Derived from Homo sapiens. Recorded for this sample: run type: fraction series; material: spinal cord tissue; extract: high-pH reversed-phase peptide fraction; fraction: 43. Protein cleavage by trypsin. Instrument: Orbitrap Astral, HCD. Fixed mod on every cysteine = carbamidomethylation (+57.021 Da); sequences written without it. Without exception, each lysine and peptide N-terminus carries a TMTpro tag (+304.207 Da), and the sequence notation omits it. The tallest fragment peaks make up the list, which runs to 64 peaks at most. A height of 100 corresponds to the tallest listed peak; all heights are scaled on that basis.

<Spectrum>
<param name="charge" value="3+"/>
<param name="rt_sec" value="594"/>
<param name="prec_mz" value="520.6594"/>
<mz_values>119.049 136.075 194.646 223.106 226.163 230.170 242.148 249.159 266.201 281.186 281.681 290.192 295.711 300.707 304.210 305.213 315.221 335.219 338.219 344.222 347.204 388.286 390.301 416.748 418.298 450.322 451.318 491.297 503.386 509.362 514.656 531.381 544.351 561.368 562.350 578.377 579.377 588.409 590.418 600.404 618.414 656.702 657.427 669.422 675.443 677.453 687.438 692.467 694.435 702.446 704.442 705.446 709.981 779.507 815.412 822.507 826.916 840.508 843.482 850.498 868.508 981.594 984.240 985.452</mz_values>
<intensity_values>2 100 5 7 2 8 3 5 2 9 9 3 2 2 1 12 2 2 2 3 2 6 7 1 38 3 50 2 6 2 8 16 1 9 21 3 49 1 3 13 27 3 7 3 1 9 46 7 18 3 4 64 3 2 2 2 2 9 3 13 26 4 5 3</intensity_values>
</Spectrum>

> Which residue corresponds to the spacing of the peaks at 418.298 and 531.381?
That is a gap of 113.083, so it matches leucine or isoleucine (L/I) (residue mass 113.084).

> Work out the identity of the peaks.
mz,ion
451.318,y1 +K
226.163,y1^2+
579.377,y2 +Q
290.192,y2^2+
692.467,y3 +L
418.298,b1 +L
531.381,b2 +L
618.414,b3 +S
705.446,b4 +S
868.508,b5 +Y
981.594,b6 +L
561.368,y2-H2O
562.350,y2-NH3
281.681,y2-NH3^2+
675.443,y3-NH3
338.219,y3-NH3^2+
600.404,b3-H2O
687.438,b4-H2O
850.498,b5-H2O
390.301,a1
503.386,a2
590.418,a3
677.453,a4
840.508,a5
514.656,prec-H2O^3+
242.148,int LQ
136.075,Imm-Y
305.213,cleaved tag

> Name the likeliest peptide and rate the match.
#1 LLSSYLQK	99%

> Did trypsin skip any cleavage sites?
It has none.